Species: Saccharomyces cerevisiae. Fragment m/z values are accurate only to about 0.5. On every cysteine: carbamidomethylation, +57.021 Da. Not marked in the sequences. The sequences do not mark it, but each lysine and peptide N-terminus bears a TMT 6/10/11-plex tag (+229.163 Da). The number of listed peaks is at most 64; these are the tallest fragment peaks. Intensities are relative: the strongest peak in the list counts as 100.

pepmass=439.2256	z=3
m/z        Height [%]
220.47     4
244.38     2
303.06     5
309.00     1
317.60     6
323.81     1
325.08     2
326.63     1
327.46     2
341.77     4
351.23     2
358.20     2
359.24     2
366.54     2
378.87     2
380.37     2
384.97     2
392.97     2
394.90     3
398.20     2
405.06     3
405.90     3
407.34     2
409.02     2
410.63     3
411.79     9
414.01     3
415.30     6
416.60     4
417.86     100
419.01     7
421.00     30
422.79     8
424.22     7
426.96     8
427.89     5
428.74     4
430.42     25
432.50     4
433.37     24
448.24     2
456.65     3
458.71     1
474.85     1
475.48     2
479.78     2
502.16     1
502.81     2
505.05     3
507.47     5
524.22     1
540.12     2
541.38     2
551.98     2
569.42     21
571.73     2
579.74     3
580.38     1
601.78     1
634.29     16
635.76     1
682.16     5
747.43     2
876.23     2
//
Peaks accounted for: y2 303.06, y4 569.42, y5 682.16, y5++ 341.77, b1 358.20, b2 505.05, b3 634.29, b5 876.23, precursor-H2O+++ 433.37
Likeliest peptide: QM(+15.99)ELEHQR (prob. 99%)
PTMs: oxidation on M2
Calculated mass: 1314.6553 Da
Precursor mass error: -0.3 ppm
Species: Saccharomyces cerevisiae
Stretches of unproven order: Q7-R8